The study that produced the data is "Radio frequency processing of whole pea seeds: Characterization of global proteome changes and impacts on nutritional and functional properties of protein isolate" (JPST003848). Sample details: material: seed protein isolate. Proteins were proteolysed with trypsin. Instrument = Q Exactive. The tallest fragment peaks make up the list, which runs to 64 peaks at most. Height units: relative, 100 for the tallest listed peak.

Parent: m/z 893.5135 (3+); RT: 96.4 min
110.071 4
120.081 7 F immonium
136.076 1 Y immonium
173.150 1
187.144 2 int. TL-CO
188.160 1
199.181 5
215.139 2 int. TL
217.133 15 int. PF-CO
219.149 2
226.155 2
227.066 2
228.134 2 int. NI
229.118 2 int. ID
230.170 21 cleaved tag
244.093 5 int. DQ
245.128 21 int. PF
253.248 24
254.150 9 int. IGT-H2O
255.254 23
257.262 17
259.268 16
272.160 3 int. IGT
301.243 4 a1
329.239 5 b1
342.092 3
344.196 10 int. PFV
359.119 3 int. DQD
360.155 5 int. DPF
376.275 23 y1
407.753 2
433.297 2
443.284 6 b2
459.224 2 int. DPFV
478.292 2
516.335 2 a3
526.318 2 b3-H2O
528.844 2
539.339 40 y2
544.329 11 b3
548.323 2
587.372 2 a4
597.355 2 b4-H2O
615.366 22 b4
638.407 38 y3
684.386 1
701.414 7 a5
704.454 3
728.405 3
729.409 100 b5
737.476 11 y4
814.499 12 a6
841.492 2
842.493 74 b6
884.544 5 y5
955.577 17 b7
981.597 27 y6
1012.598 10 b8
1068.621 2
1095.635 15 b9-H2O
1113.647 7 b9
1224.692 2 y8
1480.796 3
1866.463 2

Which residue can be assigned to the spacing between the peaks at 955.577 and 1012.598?
With a residue mass of 57.021, glycine (G) matches the gap of 57.021.

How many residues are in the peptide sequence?
Number of residues: 20.

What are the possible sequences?
[TMT6plex]-VNTANIIGTLIDQDPFVVYK[TMT6plex]
Estimated confidence: 99%
Competing matches: -

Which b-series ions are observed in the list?
b1, b2, b3, b4, b5, b6, b7, b8 and b9.

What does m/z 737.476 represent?
Ion y4 is the peak at m/z 737.476: the last 4 residues (VVYK), charge 1+.

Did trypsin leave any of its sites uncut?
Missed cleavages: none.

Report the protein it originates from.
Fasciclin-like arabinogalactan protein 2 (KIW84_020054, A0A9D4Y3Z7, Pisum sativum), residues 307 to 326.